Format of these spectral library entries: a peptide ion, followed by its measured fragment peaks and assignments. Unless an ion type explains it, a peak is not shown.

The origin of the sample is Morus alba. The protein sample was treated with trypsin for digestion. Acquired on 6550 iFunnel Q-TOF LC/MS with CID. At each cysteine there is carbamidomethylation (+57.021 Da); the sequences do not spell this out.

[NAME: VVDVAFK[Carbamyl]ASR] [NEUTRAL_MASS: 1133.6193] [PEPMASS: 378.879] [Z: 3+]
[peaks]
72.079 / 829 <imm(V)>,
88.039 / 226 <imm(D)>,
120.079 / 773 <imm(F)>,
171.148 / 677 <a2>,
333.189 / 1000 <y3>,
385.205 / 380 <internal VDVA>,
411.236 / 246 <y7++>,
413.237 / 155 <b4>,
484.272 / 405 <b5>,
487.256 / 153 <y4-NH3>,
504.280 / 241 <y4>,
634.321 / 200 <y5-NH3>,
705.371 / 147 <y6-NH3>,
722.400 / 219 <y6>
Match confidence: fairly high